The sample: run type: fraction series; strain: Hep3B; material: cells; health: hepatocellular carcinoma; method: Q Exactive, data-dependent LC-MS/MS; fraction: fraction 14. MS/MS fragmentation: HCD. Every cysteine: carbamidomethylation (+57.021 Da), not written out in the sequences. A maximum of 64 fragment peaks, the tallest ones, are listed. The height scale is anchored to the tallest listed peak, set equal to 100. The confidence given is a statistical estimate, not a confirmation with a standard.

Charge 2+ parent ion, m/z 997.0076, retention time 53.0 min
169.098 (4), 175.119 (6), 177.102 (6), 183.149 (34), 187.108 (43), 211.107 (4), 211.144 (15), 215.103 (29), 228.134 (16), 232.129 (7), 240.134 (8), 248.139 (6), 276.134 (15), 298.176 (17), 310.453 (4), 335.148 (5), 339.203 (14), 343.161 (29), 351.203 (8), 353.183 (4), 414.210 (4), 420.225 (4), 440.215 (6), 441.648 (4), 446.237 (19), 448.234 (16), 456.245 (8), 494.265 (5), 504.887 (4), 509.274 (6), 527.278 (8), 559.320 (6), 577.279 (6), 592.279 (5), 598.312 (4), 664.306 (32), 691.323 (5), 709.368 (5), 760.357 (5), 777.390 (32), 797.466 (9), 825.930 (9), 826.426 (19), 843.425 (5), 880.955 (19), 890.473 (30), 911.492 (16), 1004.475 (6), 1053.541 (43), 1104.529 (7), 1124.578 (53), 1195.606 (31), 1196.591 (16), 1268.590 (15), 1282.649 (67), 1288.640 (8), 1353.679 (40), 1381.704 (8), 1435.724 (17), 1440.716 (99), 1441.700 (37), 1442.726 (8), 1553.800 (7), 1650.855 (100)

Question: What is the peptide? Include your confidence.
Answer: {"DVQPISASAAYILSEICR": "99%"}

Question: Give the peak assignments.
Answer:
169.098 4 ?
175.119 6 y1
177.102 6 ?
183.149 34 internal PI-CO
187.108 43 a2
211.107 4 ?
211.144 15 internal PI
215.103 29 b2
228.134 16 internal VQ
232.129 7 ?
240.134 8 ?
248.139 6 ?
276.134 15 ?
298.176 17 internal PIS
310.453 4 ?
335.148 5 y2
339.203 14 internal QPI
343.161 29 b3
351.203 8 ?
353.183 4 ?
414.210 4 ?
420.225 4 ?
440.215 6 b4
441.648 4 ?
446.237 19 ?
448.234 16 y3
456.245 8 internal PISAS
494.265 5 ?
504.887 4 ?
509.274 6 ?
527.278 8 ?
559.320 6 ?
577.279 6 y4
592.279 5 ?
598.312 4 y10^2
664.306 32 y5
691.323 5 ?
709.368 5 ?
760.357 5 ?
777.390 32 y6
797.466 9 ?
825.930 9 y15^2
826.426 19 ?
843.425 5 ?
880.955 19 y16-H2O^2
890.473 30 y7
911.492 16 ?
1004.475 6 ?
1053.541 43 y8
1104.529 7 ?
1124.578 53 y9
1195.606 31 y10
1196.591 16 ?
1268.590 15 ?
1282.649 67 y11
1288.640 8 ?
1353.679 40 y12
1381.704 8 ?
1435.724 17 ?
1440.716 99 y13
1441.700 37 ?
1442.726 8 ?
1553.800 7 y14
1650.855 100 y15

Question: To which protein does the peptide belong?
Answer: Ras GTPase-activating protein 2 (RASA2, Q15283), residues 338 to 355.